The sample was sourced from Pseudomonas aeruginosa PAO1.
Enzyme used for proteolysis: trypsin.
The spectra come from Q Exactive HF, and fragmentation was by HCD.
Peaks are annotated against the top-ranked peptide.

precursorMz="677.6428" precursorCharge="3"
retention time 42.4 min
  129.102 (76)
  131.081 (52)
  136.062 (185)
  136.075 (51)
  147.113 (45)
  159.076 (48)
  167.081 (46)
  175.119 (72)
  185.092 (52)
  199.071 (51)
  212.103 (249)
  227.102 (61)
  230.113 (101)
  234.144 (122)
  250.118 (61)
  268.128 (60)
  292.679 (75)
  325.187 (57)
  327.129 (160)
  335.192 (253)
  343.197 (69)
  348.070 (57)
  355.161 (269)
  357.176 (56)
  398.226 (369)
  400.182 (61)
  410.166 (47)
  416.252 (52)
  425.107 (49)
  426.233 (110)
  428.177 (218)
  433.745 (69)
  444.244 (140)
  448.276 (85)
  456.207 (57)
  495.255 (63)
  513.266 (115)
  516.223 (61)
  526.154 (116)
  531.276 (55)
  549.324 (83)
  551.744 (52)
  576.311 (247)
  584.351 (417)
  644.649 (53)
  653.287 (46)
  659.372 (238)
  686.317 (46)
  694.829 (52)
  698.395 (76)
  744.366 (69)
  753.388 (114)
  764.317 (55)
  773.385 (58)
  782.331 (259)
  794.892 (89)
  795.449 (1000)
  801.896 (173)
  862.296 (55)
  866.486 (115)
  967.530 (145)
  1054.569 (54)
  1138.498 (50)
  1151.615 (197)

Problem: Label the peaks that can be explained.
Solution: y(1) (175.119), y(5) (584.351), y(5)^2 (292.679), y(6) (698.395), y(7) (795.449), y(7)^2 (398.226), y(8) (866.486), y(8)^2 (433.745), y(9) (967.530), y(10) (1054.569), y(11) (1151.615), y(11)^2 (576.311), y(14)^2 (753.388), b(3) (425.107), b(4) (526.154), b(2)-H3PO4 (199.071), b(3)-H3PO4 (327.129), b(4)-H3PO4 (428.177), b(7)-H3PO4 (782.331), b(7)-H2O (862.296), b(11)-H3PO4 (1138.498), int(PS-H2O) (167.081), int(PS) (185.092), int(PN) (212.103), int(PE) (227.102), int(QT) (230.113), int(PEQ) (355.161), int(PSTA) (357.176), int(EQTP) (456.207)

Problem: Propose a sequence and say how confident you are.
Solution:
  S(+79.97)EQTPEQPSTAPNPALQR | 0.95

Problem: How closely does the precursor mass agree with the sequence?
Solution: Error -2.0 ppm vs. calculated m/z 677.6441.

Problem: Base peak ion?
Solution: The ion observed at m/z 795.449 is y(7). It represents the last 7 residues (PNPALQR), charge 1+.